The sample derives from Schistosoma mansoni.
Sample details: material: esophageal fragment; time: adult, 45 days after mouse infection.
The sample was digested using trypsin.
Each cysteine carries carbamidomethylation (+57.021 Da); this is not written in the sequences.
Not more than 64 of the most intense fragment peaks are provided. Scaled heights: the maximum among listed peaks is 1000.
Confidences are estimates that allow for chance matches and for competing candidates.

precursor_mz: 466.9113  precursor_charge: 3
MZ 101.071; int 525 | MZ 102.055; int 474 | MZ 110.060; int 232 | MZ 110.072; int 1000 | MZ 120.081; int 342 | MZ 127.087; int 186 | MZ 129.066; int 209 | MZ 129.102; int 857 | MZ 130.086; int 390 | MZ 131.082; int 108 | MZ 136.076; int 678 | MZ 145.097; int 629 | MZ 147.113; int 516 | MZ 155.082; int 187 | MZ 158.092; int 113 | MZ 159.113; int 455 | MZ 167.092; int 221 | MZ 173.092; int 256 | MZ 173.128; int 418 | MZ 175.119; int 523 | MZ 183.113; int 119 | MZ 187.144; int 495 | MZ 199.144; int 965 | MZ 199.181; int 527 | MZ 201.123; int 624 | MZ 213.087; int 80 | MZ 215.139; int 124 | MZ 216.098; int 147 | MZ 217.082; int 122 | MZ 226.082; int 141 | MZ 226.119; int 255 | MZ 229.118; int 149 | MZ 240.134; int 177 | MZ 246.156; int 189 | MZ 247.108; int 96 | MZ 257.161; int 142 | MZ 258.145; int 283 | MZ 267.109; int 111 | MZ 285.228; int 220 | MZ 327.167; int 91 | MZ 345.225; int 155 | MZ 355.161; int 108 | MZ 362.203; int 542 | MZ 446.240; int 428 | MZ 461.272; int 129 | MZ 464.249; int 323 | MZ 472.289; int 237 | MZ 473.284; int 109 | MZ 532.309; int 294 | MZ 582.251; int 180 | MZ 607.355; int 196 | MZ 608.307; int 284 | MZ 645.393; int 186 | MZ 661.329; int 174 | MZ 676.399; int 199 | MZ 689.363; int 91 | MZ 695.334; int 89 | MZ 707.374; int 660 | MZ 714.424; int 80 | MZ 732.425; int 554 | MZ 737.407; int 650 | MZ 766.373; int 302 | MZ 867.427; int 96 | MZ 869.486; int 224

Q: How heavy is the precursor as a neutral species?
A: Take the m/z, subtract 1.00728, multiply what remains by 3, and you get 1397.712 Da.

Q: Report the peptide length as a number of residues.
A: Peptide length = 13 residues.

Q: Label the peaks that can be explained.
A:
147.113 → y1
362.203 → y3
461.272 → y4
532.309 → y5
645.393 → y6
732.425 → y7
869.486 → y8
173.092 → b2
867.427 → b8
129.102 → y1-H2O
130.086 → y1-NH3
257.161 → y2-H2O
258.145 → y2-NH3
155.082 → b2-H2O
145.097 → a2
101.071 → imm Q
102.055 → imm E
110.072 → imm H

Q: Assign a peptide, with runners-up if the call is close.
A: ATDLEHSLAVSQK
Reliability: almost certain

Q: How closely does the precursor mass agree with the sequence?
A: The calculated value is m/z 466.9123, and the resulting error is -2.1 ppm.